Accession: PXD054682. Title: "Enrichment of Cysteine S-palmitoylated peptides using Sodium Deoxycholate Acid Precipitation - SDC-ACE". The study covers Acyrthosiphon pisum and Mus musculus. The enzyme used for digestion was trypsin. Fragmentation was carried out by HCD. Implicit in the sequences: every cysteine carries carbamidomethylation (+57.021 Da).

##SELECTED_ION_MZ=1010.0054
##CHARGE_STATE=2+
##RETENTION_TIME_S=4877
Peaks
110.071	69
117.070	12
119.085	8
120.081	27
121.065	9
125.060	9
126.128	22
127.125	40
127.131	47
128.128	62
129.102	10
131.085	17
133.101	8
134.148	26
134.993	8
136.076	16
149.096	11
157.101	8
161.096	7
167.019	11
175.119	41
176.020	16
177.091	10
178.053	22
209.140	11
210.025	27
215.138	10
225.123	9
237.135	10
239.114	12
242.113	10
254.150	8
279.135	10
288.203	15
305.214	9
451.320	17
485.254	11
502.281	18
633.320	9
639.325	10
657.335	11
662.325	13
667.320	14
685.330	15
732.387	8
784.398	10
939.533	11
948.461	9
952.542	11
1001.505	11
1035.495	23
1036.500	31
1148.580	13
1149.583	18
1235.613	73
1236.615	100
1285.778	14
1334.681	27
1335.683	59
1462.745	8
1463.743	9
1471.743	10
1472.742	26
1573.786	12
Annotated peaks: 175.119 is y1 +R | 502.281 is y4 +PMV | 633.320 is y5 +M | 732.387 is y6 +V | 948.461 is y8 +SE | 1035.495 is y9 +S | 1148.580 is y10 +L | 1235.613 is y11 +S | 1334.681 is y12 +V | 1471.743 is y13 +H | 685.330 is b6 | 784.398 is b7 +V | 485.254 is y4-NH3 | 225.123 is b2-H2O | 667.320 is b6-H2O | 215.138 is a2 | 657.335 is a6 | 110.071 is H immonium | 120.081 is F immonium | 1149.583 is y10 M+1 | 1236.615 is y11 M+1
Peptide: ELGFTHVSLSSEVMPMVR (99%)
Chemical formula: C88H143N23O27S2; Monoisotopic mass: 2017.9965 Da; Taxon: Mus musculus; Order not fixed by the main ion series: E1-T5, S11-E12, P15-V17